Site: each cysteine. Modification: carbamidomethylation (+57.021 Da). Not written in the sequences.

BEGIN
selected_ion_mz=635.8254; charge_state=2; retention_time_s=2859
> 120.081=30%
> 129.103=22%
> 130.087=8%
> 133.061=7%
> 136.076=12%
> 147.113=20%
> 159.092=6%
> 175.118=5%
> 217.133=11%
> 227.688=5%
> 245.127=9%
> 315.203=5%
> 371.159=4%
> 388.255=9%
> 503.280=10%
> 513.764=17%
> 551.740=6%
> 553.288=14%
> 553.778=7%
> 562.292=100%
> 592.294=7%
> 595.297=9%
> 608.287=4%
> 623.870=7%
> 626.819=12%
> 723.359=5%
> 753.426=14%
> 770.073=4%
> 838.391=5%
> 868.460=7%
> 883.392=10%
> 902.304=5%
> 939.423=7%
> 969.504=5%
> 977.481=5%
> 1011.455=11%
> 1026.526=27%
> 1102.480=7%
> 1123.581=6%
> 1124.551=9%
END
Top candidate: FPGTDHIDQLK (99%)
Molecular formula: C57H87N15O18; Error: +0.7 ppm; Cleavages seen: 9 of 10; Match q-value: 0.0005; Measured neutral mass: 1269.636 Da; Cleavage: one end was not made by the enzyme
Annotation: 562.29: y_10++, 120.08: F immonium, 1026.53: y_9, 129.10: y_1-H2O, 147.11: y_1, 513.76: y_9++, 553.29: y_10-H2O++, 753.43: y_6, 626.82: p-H2O++, 1011.46: b_9, 217.13: a_2, 503.28: y_4, 883.39: b_8, 1124.55: b_10, 388.26: y_3, 245.13: b_2, 130.09: y_1-NH3, 553.78: b_10-H2O++, 868.46: y_7, 1123.58: y_10, 969.50: y_8, 371.16: int PGTD

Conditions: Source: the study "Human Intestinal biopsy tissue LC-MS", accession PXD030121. Sample source (organism): Homo sapiens. Conditions of this sample: material: colon biopsy tissue; clinical group: severe ulcerative colitis; treatment: none (no infliximab history). Peptides were generated by digestion with trypsin. The spectra come from Orbitrap Exploris 480, and fragmentation was by HCD.